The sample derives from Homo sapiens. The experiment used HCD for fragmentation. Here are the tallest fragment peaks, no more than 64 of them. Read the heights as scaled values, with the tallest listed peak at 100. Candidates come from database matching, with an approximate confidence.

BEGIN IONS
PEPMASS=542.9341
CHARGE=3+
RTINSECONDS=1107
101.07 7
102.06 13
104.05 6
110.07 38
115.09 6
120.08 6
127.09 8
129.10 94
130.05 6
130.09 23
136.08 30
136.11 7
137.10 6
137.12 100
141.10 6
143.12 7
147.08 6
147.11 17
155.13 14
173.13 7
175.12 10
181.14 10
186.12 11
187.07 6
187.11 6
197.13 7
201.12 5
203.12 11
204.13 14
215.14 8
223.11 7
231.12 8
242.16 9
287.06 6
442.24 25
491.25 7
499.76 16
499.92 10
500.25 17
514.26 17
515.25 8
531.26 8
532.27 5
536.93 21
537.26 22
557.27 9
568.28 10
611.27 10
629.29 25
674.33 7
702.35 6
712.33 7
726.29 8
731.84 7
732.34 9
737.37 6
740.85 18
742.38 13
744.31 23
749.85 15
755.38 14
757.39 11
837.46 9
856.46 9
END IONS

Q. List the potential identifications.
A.
1. ELRDN[Deamidated]DKTRYMGK (very strong, 99%)

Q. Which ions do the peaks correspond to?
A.
| m/z | ion |
|---|---|
| 147.11 | y1+ |
| 204.13 | y2+ |
| 755.38 | y6+ |
| 442.24 | y7++ |
| 499.76 | y8++ |
| 557.27 | y9++ |
| 499.92 | y12+++ |
| 514.26 | b4+ |
| 629.29 | b5+ |
| 744.31 | b6+ |
| 712.33 | b11++ |
| 740.85 | b12++ |
| 129.10 | y1-H2O+ |
| 130.09 | y1-NH3+ |
| 186.12 | y2-H2O+ |
| 187.11 | y2-NH3+ |
| 737.37 | y6-H2O+ |
| 611.27 | b5-H2O+ |
| 731.84 | b12-H2O++ |
| 732.34 | b12-NH3++ |
| 102.06 | a1+ |
| 215.14 | a2+ |
| 536.93 | prec-H2O+++ |
| 537.26 | prec-NH3+++ |
| 104.05 | M immonium |
| 136.08 | Y immonium |
| 500.25 | y12+++ M+1 |